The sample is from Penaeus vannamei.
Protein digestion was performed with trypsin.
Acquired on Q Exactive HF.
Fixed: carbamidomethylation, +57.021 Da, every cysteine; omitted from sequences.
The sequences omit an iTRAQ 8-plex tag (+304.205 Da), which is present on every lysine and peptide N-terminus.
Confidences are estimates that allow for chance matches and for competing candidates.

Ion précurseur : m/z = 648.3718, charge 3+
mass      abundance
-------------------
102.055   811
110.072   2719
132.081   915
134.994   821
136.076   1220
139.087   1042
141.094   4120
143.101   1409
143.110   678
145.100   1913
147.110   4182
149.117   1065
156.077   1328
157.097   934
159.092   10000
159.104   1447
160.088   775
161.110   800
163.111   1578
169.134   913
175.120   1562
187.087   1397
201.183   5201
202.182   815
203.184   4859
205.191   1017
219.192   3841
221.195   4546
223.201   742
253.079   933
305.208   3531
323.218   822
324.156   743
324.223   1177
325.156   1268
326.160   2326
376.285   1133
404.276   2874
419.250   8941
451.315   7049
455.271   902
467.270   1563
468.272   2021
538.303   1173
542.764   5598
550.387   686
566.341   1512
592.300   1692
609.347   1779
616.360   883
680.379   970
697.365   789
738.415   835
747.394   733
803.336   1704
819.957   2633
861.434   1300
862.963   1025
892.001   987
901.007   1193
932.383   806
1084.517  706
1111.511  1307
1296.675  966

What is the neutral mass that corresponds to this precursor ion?
By the relation M = (m/z − 1.00728) × 3, M is 1942.094 Da.

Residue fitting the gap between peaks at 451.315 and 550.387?
Gap of 99.072 observed, consistent with residue mass 99.068 for valine (V).

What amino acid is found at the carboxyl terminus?
It is lysine (K).

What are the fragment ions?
[(451.315, "y1"), (550.387, "y2"), (324.223, "y3 2+"), (738.415, "y10 2+"), (468.272, "b1"), (1084.517, "b6"), (542.764, "b6 2+"), (592.300, "b7 2+"), (1296.675, "b8"), (697.365, "b9 2+"), (102.055, "imm E"), (136.076, "imm Y")]

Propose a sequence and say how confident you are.
YSEREDVLPVK (99%)

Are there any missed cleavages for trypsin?
The count is 1, after R4.

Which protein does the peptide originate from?
Putative CD2 antigen cytoplasmic tail-binding protein 2-like isoform X1 (C7M84_000373, A0A3R7MF81), residues 26 to 36.